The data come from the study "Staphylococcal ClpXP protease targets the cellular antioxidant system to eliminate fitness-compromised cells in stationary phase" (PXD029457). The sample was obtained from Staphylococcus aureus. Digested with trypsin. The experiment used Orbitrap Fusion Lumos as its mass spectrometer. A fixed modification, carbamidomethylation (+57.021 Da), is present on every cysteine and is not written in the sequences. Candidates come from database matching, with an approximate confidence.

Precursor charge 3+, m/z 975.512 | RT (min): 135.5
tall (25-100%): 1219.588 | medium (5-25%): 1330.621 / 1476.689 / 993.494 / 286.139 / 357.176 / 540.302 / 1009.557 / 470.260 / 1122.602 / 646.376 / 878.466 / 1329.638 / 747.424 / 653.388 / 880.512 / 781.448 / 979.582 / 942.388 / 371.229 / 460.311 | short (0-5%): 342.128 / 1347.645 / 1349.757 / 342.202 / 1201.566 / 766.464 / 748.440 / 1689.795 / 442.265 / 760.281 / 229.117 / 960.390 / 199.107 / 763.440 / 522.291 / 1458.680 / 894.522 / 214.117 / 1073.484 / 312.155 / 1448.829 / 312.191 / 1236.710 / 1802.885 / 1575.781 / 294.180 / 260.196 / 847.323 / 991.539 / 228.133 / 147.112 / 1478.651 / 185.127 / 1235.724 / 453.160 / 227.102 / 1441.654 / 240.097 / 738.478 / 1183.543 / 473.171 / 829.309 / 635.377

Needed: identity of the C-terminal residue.
The residue is lysine (K).

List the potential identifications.
LGDLAPTLLDLLNVEQPEDMTGESLIK
Confidence in the match: high

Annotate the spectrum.
147.11,y1 +K
260.20,y2 +I
460.31,y4 +SL
646.38,y6 +GE
747.42,y7 +T
878.47,y8 +M
993.49,y9 +D
1219.59,y11 +PE
1347.65,y12 +Q
1476.69,y13 +E
1689.80,y15 +NV
1802.89,y16 +L
286.14,b3 +LGD
470.26,b5 +LA
781.45,b8 +PTL
894.52,b9 +L
1009.56,b10 +D
1235.72,b12 +LL
1349.76,b13 +N
1448.83,b14 +V
1201.57,y11-H2O
1329.64,y12-H2O
1330.62,y12-NH3
1458.68,y13-H2O
763.44,b8-H2O
991.54,b10-H2O
442.27,a5
185.13,LA internal
199.11,PT internal
214.12,NV internal
227.10,PE internal
228.13,LN internal
229.12,DL internal
294.18,PTL-H2O internal
312.19,PTL internal
342.13,PED internal
342.20,LLD internal
357.18,VEQ internal
473.17,PEDM internal
540.30,PTLLD internal
653.39,PTLLDL internal